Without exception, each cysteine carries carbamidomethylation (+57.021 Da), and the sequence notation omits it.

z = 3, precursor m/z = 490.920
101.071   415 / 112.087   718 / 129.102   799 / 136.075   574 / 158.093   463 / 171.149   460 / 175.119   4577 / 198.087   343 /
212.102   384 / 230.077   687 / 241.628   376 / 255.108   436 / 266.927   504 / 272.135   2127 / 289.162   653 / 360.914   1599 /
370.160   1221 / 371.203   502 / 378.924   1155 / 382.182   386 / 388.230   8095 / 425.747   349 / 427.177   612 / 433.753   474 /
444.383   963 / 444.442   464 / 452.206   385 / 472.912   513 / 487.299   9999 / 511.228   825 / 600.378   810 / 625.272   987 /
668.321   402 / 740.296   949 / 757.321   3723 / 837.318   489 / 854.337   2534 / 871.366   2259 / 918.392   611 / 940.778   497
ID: QNRENDNIVVNR, 99%
Molecular formula: C58H99N23O22 | Theoretical neutral mass: 1469.7335 Da | Bonds covered: 6 of 11 | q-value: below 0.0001 | Precursor neutral mass: 1469.738 Da | Order taken from the database: Q1-D6
What each peak is: a1 at 101.07, Imm-R-NH3 at 112.09, y1-NH3 at 158.09, y1 at 175.12, int. ND at 230.08, y2-NH3 at 272.14, y2 at 289.16, b6-H2O^2 at 370.16, y3-NH3 at 371.20, b3-NH3 at 382.18, y3 at 388.23, b7-H2O^2 at 427.18, y4 at 487.30, b4-NH3 at 511.23, y5 at 600.38, b5-NH3 at 625.27, b6-NH3 at 740.30, b6 at 757.32, b7-NH3 at 854.34, b7 at 871.37

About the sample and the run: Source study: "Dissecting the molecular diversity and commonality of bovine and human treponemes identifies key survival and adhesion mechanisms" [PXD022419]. Experimental condition: material: cell pellet. Protease for the digest: trypsin. The experiment used Q Exactive as its mass spectrometer.